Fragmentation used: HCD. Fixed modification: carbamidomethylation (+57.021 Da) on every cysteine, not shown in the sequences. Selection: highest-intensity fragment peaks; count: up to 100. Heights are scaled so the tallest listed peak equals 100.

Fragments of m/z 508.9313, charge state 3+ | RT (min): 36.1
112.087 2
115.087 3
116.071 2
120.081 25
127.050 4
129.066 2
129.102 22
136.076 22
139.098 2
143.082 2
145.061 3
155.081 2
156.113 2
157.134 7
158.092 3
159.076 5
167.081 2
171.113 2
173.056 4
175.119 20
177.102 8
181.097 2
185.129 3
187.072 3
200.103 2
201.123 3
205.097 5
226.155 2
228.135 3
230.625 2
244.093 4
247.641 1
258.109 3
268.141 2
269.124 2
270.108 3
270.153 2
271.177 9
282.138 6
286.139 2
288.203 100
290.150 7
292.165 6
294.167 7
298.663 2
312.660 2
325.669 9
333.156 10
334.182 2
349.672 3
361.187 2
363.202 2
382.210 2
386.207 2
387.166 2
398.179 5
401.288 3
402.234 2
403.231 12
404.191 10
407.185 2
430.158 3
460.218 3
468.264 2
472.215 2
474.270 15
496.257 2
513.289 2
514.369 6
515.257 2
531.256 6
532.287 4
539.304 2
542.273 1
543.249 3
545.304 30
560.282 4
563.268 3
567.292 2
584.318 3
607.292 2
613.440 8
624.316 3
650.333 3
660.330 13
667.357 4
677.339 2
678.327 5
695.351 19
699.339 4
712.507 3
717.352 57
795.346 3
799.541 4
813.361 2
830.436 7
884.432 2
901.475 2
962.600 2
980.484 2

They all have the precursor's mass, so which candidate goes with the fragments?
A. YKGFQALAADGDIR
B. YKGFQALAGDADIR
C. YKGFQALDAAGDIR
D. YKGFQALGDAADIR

The answer is YKGFQALGDAADIR, option D.

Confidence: confident, 98%
Annotation: 175.119 (y1), 288.203 (y2), 403.231 (y3), 474.270 (y4), 545.304 (y5), 660.330 (y6), 717.352 (y7), 830.436 (y8), 901.475 (y9), 292.165 (b2), 496.257 (b4), 624.316 (b5), 312.660 (b5 2+), 695.351 (b6), 980.484 (b9), 158.092 (y1-NH3), 271.177 (y2-NH3), 386.207 (y3-NH3), 699.339 (y7-H2O), 607.292 (b5-NH3), 677.339 (b6-H2O), 678.327 (b6-NH3), 468.264 (a4), 667.357 (a6), 115.087 (int. AA-CO), 143.082 (int. AA), 145.061 (int. GD-CO), 157.134 (int. AL-CO), 159.076 (int. DA-CO), 171.113 (int. LG), 173.056 (int. GD), 177.102 (int. GF-CO), 185.129 (int. AL), 187.072 (int. DA), 200.103 (int. QA), 205.097 (int. GF), 244.093 (int. GDA), 258.109 (int. DAA), 286.139 (int. LGD), 333.156 (int. GFQ), 404.191 (int. GFQA), 112.087 (Imm-R-NH3), 120.081 (Imm-F), 136.076 (Imm-Y)